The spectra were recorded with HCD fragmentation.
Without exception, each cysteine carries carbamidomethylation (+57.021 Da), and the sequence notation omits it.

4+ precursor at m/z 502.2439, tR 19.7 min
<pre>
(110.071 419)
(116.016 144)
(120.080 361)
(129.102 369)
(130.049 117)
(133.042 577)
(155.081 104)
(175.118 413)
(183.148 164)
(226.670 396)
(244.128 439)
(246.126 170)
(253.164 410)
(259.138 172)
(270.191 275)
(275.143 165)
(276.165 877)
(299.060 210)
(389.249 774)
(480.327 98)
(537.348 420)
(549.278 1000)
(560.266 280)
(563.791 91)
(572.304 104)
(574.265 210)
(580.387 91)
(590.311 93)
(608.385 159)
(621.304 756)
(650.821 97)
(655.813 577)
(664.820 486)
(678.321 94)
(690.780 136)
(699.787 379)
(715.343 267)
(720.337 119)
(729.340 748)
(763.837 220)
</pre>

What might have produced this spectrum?
LRPIGASCRDDSECITR
Conf.: 99%

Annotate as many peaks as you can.
ion	m/z
y4	549.278
y2	276.165
y3	389.249
b11²⁺	621.304
b13²⁺	729.340
C(cam) immonium	133.042
b12-H2O²⁺	655.813
b12²⁺	664.820
b5	537.348
y1	175.118
b2-NH3	253.164
y11²⁺	699.787
b2	270.191
y2-NH3	259.138
y4²⁺	275.143
b6	608.385
y11-H2O²⁺	690.780
b13-H2O²⁺	720.337
b4	480.327
y5	678.321
b10²⁺	563.791
a6	580.387